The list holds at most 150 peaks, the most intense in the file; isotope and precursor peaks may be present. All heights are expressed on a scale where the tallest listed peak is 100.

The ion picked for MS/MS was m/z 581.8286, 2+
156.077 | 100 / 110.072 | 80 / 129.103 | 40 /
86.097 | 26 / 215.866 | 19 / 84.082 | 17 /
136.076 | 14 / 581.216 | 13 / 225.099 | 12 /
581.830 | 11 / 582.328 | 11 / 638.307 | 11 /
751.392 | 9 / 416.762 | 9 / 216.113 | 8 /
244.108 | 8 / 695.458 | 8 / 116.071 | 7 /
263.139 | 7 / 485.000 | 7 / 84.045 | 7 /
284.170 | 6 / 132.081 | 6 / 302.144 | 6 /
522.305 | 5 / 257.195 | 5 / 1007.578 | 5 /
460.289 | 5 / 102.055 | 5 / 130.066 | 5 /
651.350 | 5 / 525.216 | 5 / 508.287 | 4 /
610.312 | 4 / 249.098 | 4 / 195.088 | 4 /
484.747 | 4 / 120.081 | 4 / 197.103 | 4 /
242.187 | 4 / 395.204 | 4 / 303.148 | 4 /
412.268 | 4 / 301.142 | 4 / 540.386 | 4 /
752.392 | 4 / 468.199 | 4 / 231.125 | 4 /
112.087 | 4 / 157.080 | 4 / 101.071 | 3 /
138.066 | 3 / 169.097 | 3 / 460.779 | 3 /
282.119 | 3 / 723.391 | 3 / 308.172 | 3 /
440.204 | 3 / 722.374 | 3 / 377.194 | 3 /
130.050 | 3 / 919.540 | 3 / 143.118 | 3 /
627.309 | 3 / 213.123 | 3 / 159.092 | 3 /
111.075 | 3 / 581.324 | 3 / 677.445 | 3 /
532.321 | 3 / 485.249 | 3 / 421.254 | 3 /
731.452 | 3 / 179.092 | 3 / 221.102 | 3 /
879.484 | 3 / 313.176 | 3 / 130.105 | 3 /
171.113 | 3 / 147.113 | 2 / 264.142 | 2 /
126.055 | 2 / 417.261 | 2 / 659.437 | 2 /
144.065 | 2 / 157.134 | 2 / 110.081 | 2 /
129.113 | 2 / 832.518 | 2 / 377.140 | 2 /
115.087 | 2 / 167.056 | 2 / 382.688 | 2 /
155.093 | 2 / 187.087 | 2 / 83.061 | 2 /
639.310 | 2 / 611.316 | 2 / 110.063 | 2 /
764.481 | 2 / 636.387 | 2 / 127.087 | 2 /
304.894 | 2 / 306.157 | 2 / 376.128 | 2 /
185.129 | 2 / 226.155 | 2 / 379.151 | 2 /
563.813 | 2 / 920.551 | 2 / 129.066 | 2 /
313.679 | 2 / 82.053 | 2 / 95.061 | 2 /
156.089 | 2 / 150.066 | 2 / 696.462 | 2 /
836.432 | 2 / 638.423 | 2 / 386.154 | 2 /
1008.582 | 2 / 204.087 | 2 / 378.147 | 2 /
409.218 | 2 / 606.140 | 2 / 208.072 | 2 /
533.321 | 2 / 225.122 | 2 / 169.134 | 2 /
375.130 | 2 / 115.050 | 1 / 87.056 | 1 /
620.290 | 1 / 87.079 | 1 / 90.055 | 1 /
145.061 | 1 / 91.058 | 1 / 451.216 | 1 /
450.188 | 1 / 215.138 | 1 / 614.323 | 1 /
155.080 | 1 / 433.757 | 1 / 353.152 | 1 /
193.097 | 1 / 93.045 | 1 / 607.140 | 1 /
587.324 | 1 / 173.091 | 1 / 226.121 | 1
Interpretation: GWSHGLIKKH (confidence 0.99)
PTMs: none
Formula: C54H83N17O12
Error: +1.7 ppm
Matched intensity: 55%
Backbone bonds with an ion: 8 of 9
Source protein: Uncharacterized protein (HERILL_LOCUS8684, A0A7R8URU7)
Protein positions: 568-577
Organism: Hermetia illucens
Neutral mass: 1161.643 Da
Ion assignments: K-NH3 immonium = 84.082, L/I immonium = 86.097, H immonium = 110.072, H immonium M+1 = 111.075, y1-H2O = 138.066, int GL-CO = 143.118, y1 = 156.077, y1 M+1 = 157.080, W immonium = 159.092, int GL = 171.113, int HG = 195.088, int SH-CO = 197.103, a2 = 216.113, int SH = 225.099, int IK = 242.187, b2 = 244.108, int KK = 257.195, int SHG = 282.119, y2 = 284.170, int HGL = 308.172, int SHGL = 395.204, y3 = 412.268, y7^2 = 416.762, y7^2 M+1 = 417.261, int HGLI = 421.254, a4 = 440.204, b4-H2O = 450.188, b4 = 468.199, b5 = 525.216, prec^2 = 581.830, prec^2 M+1 = 582.328, a6 = 610.312, a6 M+1 = 611.316, b6-H2O = 620.290, b6 = 638.307, b6 M+1 = 639.310, y6 = 695.458, y6 M+1 = 696.462, a7 = 723.391, b7 = 751.392, b7 M+1 = 752.392, y7 = 832.518, b8 = 879.484, y8 = 919.540, y8 M+1 = 920.551, b9 = 1007.578, b9 M+1 = 1008.582

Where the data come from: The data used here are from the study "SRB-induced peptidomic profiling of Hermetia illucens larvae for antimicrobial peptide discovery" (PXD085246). The sample originates from Hermetia illucens. Whole larvae collected 24 h after injection were ground in liquid nitrogen and lysed in 8 M urea with protease inhibitor, sonicated and centrifuged; peptides were collected by ultrafiltration and analysed by EASY-nLC 1200 nanoLC-MS/MS on a Q Exactive HF-X. The sample: material: whole larvae; time: fifth-instar larvae, 24 h after challenge; treatment: untreated control; extract: 8 M urea lysate, ultrafiltration filtrate (peptides). The peptides were not produced by a protease digestion step. The mass spectrometer used was Q Exactive HF-X, with HCD as the fragmentation method.